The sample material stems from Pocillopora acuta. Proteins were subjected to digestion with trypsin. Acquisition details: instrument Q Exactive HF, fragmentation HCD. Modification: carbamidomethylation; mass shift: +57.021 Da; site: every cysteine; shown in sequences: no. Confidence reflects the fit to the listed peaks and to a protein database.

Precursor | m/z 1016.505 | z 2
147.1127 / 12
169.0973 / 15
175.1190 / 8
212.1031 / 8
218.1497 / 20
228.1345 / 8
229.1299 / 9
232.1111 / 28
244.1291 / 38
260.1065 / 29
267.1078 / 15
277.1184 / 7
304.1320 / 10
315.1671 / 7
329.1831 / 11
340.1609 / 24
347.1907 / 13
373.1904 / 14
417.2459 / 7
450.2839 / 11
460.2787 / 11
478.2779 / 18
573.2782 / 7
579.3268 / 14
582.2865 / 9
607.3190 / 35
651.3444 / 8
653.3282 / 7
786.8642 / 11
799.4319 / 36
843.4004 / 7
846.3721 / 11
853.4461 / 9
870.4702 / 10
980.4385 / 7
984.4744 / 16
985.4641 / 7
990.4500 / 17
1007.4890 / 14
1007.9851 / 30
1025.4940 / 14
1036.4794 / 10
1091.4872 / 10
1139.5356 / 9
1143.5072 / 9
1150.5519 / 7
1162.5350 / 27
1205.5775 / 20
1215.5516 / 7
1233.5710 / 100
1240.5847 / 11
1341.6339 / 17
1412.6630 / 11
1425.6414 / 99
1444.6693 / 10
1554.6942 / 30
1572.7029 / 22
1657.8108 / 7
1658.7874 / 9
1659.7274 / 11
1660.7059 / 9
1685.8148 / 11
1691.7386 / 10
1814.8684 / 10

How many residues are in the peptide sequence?
Length: 19 residues.

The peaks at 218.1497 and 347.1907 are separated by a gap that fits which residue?
The spacing of 129.0410 matches glutamate (E), whose residue mass is 129.0426.

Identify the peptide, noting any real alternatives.
RGDLMGCSITAAPNQIEAK (0.99)

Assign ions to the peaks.
y1 147.1127, internal AP 169.0973, internal PN 212.1031, y2 218.1497, internal TAA 244.1291, y3-18 329.1831, internal PNQ 340.1609, y3 347.1907, y4 460.2787, b5 573.2782, internal PNQIE 582.2865, internal PNQIEA 653.3282, b15^2 786.8642, y7 799.4319, b16^2 843.4004, y8-17 853.4461, y8 870.4702, b9 990.4500, precursor-18^2 1007.4890, precursor-17^2 1007.9851, b10 1091.4872, b11 1162.5350, a12 1205.5775, b12-18 1215.5516, b12 1233.5710, b14 1444.6693, b15-18 1554.6942, b15 1572.7029, a16 1657.8108, b16 1685.8148, b17 1814.8684